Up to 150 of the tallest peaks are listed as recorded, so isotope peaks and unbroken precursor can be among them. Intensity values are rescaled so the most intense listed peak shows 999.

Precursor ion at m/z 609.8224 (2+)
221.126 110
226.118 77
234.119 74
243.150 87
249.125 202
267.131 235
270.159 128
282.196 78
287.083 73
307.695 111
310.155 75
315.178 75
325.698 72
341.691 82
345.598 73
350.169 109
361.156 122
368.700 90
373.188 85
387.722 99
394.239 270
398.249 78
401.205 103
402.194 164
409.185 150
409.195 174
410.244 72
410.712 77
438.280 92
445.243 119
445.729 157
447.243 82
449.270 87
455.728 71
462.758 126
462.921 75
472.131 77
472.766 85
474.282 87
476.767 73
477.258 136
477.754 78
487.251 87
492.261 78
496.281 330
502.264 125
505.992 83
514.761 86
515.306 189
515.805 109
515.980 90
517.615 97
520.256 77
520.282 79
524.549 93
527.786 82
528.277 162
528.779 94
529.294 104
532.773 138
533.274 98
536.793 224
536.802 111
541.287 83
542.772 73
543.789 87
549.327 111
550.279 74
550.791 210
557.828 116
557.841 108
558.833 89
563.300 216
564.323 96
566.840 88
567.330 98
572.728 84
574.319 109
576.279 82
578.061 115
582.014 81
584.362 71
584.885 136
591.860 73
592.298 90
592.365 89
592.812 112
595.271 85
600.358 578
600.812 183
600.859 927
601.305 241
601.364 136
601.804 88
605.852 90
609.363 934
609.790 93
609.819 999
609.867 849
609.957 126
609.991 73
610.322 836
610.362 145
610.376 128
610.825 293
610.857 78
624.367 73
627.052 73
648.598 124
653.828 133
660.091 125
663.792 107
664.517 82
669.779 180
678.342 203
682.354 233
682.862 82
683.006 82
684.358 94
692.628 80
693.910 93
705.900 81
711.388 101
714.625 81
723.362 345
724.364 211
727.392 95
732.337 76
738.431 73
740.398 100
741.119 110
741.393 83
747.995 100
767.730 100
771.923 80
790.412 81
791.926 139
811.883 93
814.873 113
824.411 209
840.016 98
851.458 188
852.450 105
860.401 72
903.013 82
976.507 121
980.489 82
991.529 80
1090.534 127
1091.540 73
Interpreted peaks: [(267.131, "y2 +FT"), (496.281, "y4 +KT"), (682.354, "y5 +W"), (976.507, "y7 +FF"), (1090.534, "y8 +N"), (243.150, "b2 +KN"), (723.362, "b5 +FFW"), (851.458, "b6 +K"), (249.125, "y2-18"), (350.169, "y3-18"), (226.118, "b2-17"), (373.188, "b3-17"), (520.256, "b4-17"), (541.287, "b8-18^2+"), (600.812, "precursor-18^2+"), (601.305, "precursor-17^2+"), (609.819, "precursor^2+"), (601.804, "precursor-17^2+ iso1"), (724.364, "b5 iso1"), (1091.540, "y8 iso1")]
Proposed sequence: KNFFWKTFT (confident, 98%)
Molecular formula: C62H83N13O13; Theoretical neutral mass: 1217.6233 Da; Explained intensity: 19%; Backbone bonds with an ion: 6 of 8; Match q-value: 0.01; Protein match: Somatostatin (Sst, P60041); Taxon: Mus musculus; Neutral mass: 1217.630 Da

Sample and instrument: The biological source of the sample is Mus musculus. Conditions of this sample: material: pancreas; extract: endogenous peptide extract. Prep note: protease digestion skipped. Acquired on timsTOF HT.